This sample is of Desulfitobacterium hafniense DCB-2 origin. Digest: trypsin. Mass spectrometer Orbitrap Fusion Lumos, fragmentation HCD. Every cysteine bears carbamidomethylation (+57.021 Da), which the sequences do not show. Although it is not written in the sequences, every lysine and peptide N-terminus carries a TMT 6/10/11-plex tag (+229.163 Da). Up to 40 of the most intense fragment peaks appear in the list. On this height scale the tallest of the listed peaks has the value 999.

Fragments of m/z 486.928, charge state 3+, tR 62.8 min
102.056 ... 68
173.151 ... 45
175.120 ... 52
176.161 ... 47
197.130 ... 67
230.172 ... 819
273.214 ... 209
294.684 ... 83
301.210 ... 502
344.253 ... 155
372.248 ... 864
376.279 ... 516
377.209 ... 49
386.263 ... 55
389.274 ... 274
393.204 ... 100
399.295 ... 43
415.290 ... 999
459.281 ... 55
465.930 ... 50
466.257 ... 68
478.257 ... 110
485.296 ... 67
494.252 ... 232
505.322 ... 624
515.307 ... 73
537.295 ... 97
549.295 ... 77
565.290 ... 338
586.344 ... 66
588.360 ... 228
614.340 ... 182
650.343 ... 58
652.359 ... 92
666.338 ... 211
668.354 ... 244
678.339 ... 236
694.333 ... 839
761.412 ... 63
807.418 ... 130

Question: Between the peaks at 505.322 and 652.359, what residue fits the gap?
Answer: For a gap of 147.037, the match is methionine (M) with oxidation, with residue mass 147.035.

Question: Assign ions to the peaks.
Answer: 376.279 [y1 +K], 505.322 [y2 +E], 652.359 [y3 +M(ox)], 393.204 [b1 +M(diox)], 494.252 [b2 +T], 565.290 [b3 +A], 694.333 [b4 +E], 807.418 [b5 +I], 588.360 [y3-CH4SO], 466.257 [a2], 537.295 [a3], 666.338 [a4], 102.056 [Imm-E], 230.172 [cleaved tag]

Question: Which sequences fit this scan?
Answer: M(diox)TAEIM(ox)EK - 0.90

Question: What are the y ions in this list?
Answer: y1, y2 and y3.

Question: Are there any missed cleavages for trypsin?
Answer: No.

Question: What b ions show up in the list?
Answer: b1, b2, b3, b4 and b5.

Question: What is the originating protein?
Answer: UPF0342 protein DSY1594 (DSY1594, Q24X59), residues 1 to 8.